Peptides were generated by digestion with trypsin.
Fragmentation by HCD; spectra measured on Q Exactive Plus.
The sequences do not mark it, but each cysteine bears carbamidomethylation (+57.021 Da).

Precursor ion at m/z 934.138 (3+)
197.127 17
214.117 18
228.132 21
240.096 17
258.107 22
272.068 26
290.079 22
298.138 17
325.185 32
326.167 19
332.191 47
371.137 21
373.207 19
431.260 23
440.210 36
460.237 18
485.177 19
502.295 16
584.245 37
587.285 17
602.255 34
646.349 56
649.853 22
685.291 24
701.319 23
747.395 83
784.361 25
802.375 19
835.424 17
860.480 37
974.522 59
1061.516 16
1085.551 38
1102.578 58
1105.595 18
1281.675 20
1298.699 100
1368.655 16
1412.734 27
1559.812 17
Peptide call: ECVNVTVDPVQFNPVQNLTGSAVGQK, probability 99%
Modifications: only the fixed ones; Monoisotopic mass: 2799.3861 Da; Explained intensity: 81%; Bond coverage: 14 of 25; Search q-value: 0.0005; Observed mass: 2799.392 Da
Identified fragments:
  1298.699 y13
  747.395 y8
  974.522 y10
  1102.578 y11
  646.349 y7
  332.191 y3
  1085.551 y11-NH3
  584.245 b5-H2O
  860.480 y9
  440.210 DPVQ internal
  602.255 b5
  325.185 PVQ internal
  1412.734 y14
  272.068 b2-H2O
  784.361 b7-H2O
  685.291 b6-H2O
  431.260 y4
  649.853 y13^2
  290.079 b2
  371.137 b3-H2O
  228.132 VQ internal
  1281.675 y13-NH3
  485.177 b4-H2O
  802.375 b7
  214.117 VN internal
  1559.812 y15
  197.127 PV internal
  502.295 y5